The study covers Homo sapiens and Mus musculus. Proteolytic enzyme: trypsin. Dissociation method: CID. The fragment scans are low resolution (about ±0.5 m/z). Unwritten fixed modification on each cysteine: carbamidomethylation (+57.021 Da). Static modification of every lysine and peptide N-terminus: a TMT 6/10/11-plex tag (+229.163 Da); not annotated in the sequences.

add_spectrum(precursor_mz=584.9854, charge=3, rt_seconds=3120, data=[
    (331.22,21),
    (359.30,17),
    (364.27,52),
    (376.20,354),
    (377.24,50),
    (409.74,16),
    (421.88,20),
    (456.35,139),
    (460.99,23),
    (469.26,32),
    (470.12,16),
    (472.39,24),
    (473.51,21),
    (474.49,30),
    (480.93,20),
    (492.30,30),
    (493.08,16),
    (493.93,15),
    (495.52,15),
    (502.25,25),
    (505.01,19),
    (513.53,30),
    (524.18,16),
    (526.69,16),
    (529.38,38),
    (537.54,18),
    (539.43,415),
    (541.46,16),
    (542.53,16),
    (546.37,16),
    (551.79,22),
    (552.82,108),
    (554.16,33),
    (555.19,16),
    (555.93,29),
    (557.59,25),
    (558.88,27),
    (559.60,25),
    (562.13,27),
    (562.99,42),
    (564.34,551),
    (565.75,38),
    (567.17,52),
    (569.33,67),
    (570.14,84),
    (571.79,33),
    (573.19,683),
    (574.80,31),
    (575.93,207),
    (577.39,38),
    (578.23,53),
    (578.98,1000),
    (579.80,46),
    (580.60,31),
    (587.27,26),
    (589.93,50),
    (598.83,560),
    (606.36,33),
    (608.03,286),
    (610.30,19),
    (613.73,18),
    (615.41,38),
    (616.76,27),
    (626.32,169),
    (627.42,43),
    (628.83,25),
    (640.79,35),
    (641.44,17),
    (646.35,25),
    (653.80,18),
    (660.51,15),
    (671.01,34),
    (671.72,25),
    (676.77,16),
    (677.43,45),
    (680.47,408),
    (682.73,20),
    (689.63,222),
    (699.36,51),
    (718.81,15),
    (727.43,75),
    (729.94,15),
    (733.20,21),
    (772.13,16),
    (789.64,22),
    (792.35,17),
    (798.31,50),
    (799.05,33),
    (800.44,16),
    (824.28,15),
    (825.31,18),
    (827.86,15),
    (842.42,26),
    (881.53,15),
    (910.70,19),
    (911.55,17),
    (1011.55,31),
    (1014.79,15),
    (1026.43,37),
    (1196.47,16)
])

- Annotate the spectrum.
  * 376.20 = y1
* 539.43 = y2
* 626.32 = y3
* 727.43 = y4
* 842.42 = y5
* 331.22 = b1
* 529.38 = b3
* 798.31 = b6
* 456.35 = b7²⁺
* 1026.43 = b8
* 564.34 = b9²⁺
* 608.03 = b10²⁺
* 689.63 = b11²⁺
* 598.83 = b10-H2O²⁺
* 680.47 = b11-H2O²⁺
* 578.98 = p-H2O³⁺
* 377.24 = y1 iso1
* 627.42 = y3 iso1

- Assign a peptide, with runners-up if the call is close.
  {"TPTGPDLDTSYK": 0.99}

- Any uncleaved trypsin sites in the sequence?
  No site was missed.

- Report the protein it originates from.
  Nesprin-1 (Syne1, Q6ZWR6, Mus musculus), residues 8363 to 8374.

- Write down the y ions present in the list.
  y1, y2, y3, y4 and y5.